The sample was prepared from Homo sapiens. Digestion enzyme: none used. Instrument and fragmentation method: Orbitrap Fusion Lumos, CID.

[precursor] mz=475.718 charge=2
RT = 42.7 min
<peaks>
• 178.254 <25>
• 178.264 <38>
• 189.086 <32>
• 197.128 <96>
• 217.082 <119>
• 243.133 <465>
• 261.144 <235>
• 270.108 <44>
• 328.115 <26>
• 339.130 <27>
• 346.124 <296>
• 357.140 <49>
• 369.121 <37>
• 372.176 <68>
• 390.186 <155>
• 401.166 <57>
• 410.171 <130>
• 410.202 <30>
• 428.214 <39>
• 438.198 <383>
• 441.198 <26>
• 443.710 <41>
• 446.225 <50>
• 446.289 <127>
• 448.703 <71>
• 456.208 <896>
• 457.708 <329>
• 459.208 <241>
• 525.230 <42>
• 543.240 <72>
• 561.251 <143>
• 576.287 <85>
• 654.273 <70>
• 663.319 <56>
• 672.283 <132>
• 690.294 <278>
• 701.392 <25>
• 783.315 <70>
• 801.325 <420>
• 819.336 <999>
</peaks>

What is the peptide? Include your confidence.
EASSVSEEL
Match confidence: almost certain, 99%
Lower-ranked matches: n/a

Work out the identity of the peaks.
189.086 is int(SE-CO); 217.082 is int(SE); 243.133 is y2-H2O; 261.144 is y2; 270.108 is b3-H2O; 328.115 is int(SEE-H2O); 346.124 is int(SEE); 357.140 is b4-H2O; 372.176 is y3-H2O; 390.186 is y3; 456.208 is b5-H2O; 459.208 is y4-H2O; 543.240 is b6-H2O; 561.251 is b6; 576.287 is y5; 663.319 is y6; 672.283 is b7-H2O; 690.294 is b7; 801.325 is b8-H2O; 819.336 is b8

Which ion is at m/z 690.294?
Peak at m/z 690.294, assigned b7: the first 7 residues (EASSVSE), charge 1+.

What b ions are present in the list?
b6, b7 and b8.

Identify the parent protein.
Alpha-ketoglutarate-dependent dioxygenase FTO (FTO, Q9C0B1), residues 53 to 61.

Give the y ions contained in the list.
y2, y3, y5 and y6.